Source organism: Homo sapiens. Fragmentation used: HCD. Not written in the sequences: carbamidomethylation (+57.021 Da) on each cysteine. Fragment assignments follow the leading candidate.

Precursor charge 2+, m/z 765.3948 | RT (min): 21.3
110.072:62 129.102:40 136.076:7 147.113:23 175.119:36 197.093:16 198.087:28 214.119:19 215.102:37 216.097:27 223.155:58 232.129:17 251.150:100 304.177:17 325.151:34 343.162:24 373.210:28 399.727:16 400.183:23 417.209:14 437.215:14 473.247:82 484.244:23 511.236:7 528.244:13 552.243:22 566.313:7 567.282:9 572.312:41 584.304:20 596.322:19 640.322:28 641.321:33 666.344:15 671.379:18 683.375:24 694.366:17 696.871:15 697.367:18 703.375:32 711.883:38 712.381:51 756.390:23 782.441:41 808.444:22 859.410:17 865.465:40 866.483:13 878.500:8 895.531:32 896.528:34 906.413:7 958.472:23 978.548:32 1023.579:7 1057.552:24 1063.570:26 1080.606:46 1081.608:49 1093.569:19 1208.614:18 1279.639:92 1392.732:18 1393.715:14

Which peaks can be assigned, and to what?
y1 +R	175.119
y4 +PNS	473.247
y5 +V	572.312
y6 +V	671.379
y7 +H	808.444
y8 +G	865.465
y9 +L	978.548
y10 +D	1093.569
y11 +D	1208.614
y12 +A	1279.639
y12(2+)	640.322
y13 +L	1392.732
y13(2+)	696.871
b2 +HL	251.150
b4 +AD	437.215
b5 +D	552.243
b8 +LGH	859.410
b9 +V	958.472
b10 +V	1057.552
b3-H2O	304.177
a2	223.155
p-H2O(2+)	756.390
imm. H	110.072
y13(2+)+i	697.367

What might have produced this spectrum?
HLADDLGHVVPNSR, probability 0.99